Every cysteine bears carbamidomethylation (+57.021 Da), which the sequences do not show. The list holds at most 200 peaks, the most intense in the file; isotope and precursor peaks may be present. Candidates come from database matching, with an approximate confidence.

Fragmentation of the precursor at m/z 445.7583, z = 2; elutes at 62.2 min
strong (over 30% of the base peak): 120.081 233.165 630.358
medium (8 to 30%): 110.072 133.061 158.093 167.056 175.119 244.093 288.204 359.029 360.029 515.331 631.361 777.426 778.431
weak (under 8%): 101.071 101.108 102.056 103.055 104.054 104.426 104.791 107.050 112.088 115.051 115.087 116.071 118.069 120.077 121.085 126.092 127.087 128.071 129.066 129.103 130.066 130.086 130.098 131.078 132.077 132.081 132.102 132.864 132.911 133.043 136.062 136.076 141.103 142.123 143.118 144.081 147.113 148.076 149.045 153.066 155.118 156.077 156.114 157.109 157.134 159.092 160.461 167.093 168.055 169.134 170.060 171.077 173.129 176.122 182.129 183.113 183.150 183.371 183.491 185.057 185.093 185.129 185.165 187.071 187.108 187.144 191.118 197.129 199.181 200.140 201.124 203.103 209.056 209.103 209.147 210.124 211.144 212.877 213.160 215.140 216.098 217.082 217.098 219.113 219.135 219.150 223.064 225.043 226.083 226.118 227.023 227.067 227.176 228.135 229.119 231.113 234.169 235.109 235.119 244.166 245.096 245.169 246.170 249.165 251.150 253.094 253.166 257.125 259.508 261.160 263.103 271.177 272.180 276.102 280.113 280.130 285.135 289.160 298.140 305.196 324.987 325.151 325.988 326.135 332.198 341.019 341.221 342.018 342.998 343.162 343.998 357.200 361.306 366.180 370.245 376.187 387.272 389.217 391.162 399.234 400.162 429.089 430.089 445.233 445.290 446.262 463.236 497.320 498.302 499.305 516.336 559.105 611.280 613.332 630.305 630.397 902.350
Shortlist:
- LFDQVLR (prob. 0.99)
Modifications: none
Monoisotopic mass: 889.5022 Da
Precursor error: -0.1 ppm
Backbone bonds with an ion: 6 of 6
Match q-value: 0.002
Order not shown by the fragments: none
Ion assignments: [(120.08, "F immonium"), (630.36, "y5"), (233.17, "a2"), (175.12, "y1"), (515.33, "y4"), (244.09, "internal DQ"), (777.43, "y6"), (631.36, "y5 isotope"), (778.43, "y6 isotope"), (288.20, "y2"), (158.09, "y1-NH3"), (271.18, "y2-NH3"), (101.07, "Q immonium"), (121.09, "F immonium isotope"), (261.16, "b2"), (387.27, "y3"), (343.16, "internal DQV"), (498.30, "y4-NH3"), (516.34, "y4 isotope"), (200.14, "internal QV-CO"), (263.10, "internal FD"), (185.17, "internal VL-CO"), (112.09, "R-NH3 immonium"), (370.25, "y3-NH3"), (234.17, "a2 isotope"), (497.32, "y4-H2O"), (228.14, "internal QV"), (391.16, "internal FDQ"), (235.11, "internal FD-CO"), (213.16, "internal VL"), (613.33, "y5-NH3"), (376.19, "b3"), (216.10, "internal DQ-CO"), (176.12, "y1 isotope"), (389.22, "y6++"), (157.11, "y1-H2O"), (499.31, "y4-NH3 isotope"), (245.10, "internal DQ isotope"), (272.18, "y2-NH3 isotope"), (341.22, "internal QVL")]

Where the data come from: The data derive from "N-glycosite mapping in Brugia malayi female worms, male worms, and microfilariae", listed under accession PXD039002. This one is from Brugia malayi. Sample conditions: material: microfilariae; time: microfilariae; treatment: PNGase F deglycosylation in 18O water; extract: total tryptic peptides (no enrichment). Digestion was done with trypsin. Acquired on Q Exactive with HCD.